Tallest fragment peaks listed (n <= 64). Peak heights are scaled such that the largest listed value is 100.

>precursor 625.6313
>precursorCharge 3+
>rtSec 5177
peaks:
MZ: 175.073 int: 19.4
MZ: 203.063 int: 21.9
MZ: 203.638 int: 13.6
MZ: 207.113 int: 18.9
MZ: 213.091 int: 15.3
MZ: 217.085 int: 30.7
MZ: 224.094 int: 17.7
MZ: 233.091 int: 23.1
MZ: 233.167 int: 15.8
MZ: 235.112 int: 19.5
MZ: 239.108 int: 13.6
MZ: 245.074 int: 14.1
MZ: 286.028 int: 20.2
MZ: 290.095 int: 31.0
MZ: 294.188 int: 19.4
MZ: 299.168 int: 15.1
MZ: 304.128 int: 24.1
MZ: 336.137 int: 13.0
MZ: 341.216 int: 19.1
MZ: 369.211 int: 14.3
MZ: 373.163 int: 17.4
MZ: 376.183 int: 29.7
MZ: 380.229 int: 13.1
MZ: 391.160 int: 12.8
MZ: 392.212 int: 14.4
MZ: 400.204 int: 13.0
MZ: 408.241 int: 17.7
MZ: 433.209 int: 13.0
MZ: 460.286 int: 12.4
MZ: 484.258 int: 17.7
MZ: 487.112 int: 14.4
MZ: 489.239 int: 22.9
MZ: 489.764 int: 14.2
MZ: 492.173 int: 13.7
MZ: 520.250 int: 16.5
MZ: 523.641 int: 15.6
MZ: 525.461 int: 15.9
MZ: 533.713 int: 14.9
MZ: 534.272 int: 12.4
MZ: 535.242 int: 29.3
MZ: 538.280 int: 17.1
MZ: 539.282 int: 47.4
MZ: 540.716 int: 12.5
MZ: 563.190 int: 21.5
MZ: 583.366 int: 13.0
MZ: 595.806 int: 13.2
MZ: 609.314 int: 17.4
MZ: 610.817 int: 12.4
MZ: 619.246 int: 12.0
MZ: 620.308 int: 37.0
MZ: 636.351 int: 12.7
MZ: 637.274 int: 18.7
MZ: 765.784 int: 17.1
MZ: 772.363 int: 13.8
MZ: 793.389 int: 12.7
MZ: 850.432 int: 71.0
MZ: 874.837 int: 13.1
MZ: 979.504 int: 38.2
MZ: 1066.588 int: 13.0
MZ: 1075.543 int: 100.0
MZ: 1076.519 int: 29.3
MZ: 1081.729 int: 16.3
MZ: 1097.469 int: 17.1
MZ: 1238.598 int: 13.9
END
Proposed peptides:
1. SDSFSLYPQFMFHLR 0.45
2. other 0.55
Matched peaks:
y6 850.432
y8 1075.543
y8(2+) 538.280
y9 1238.598
y12(2+) 793.389
b2 203.063
b3 290.095
b6 637.274
a2 175.073

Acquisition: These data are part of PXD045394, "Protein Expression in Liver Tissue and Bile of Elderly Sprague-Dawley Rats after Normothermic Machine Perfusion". Organism of origin: Rattus norvegicus. Experimental condition: strain: Sprague-Dawley; material: liver tissue. Digested with trypsin. Analysis was carried out on impact II.